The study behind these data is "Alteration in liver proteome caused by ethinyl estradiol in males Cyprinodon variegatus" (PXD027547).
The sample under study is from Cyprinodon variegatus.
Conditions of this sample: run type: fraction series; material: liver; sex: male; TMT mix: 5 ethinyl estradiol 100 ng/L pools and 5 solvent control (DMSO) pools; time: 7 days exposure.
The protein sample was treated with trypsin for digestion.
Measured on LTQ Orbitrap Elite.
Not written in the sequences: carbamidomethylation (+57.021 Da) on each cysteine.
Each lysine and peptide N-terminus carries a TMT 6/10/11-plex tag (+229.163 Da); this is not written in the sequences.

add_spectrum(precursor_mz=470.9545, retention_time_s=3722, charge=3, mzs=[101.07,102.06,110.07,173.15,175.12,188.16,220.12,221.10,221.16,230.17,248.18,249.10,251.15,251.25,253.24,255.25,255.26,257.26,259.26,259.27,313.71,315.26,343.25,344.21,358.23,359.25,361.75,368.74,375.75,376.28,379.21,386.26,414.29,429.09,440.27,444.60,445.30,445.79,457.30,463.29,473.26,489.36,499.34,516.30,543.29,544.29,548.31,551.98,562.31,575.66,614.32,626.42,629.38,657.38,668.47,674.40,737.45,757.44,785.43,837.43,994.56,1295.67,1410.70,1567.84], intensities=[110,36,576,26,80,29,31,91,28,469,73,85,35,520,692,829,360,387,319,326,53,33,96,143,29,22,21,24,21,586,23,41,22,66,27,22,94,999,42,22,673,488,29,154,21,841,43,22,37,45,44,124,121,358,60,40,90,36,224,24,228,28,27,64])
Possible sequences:
#1 NEAIQHIK - 0.99
Modifications: only the fixed ones; Monoisotopic mass: 1409.8396 Da; Precursor error: +1.4 ppm; Share of listed intensity explained: 45%; Cleavages seen: 7 of 7; From protein: Complement C3-like (A0A3Q2EAS2); Protein positions: 1034-1041; Species: Cyprinodon variegatus
What each peak is: b3 = 544.29 | b2 = 473.26 | y1 = 376.28 | imm H = 110.07 | y2 = 489.36 | whole tag = 230.17 | b4 = 657.38 | b5 = 785.43 | a3 = 516.30 | b1 = 344.21 | y3 = 626.42 | a4 = 629.38 | imm Q = 101.07 | y4-17 = 737.45 | y3^2+ = 313.71 | imm E = 102.06 | a5 = 757.44 | int(IQH) = 379.21 | y1-17 = 359.25